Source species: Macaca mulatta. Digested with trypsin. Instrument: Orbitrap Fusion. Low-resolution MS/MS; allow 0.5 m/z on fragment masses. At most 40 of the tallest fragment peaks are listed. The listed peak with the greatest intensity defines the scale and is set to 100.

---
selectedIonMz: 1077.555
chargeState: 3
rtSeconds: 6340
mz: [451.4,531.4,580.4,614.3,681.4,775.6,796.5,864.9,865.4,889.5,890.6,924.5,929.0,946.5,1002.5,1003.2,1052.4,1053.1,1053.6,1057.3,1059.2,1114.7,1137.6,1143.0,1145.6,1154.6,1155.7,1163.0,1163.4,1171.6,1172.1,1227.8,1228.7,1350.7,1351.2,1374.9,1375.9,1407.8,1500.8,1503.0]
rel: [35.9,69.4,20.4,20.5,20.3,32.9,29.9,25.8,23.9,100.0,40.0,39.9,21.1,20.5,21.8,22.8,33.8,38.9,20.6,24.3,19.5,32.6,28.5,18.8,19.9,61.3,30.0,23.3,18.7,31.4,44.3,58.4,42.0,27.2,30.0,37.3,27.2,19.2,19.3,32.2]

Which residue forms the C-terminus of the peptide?
Lysine, written K.

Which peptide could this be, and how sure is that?
[TMTpro]-LLPFNPQLFQNNC[Carbamidomethyl]GETEQDTEK[TMTpro] [0.99]

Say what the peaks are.
y1 +K[TMTpro] at 451.4, y2 +E at 580.4, y3 +T at 681.4, y4 +D at 796.5, y5 +Q at 924.5, y6 +E at 1053.6, y7 +T at 1154.6, y10 +C[Carbamidomethyl]GE at 1500.8, y12++ +NN at 864.9, y13++ +Q at 929.0, y14++ +F at 1002.5, y15++ +L at 1059.2, y17++ +PQ at 1171.6, y20++ +PFN at 1350.7, b2 +[TMTpro]-LL at 531.4, b4 +PF at 775.6, b5 +N at 889.5, b7 +PQ at 1114.7, b8 +L at 1227.8, b9 +F at 1374.9, b10 +Q at 1503.0, y7-NH3 at 1137.6, y17-NH3++ or y17-H2O++ at 1163.0, b5 iso1 at 890.6, y7 iso1 at 1155.7, b9 iso1 at 1375.9

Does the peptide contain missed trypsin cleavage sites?
No.

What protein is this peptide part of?
Endonuclease domain containing 1 (ENDOD1, F7AJA1), residues 257 to 278 (not unique: other genes encoding it, 1).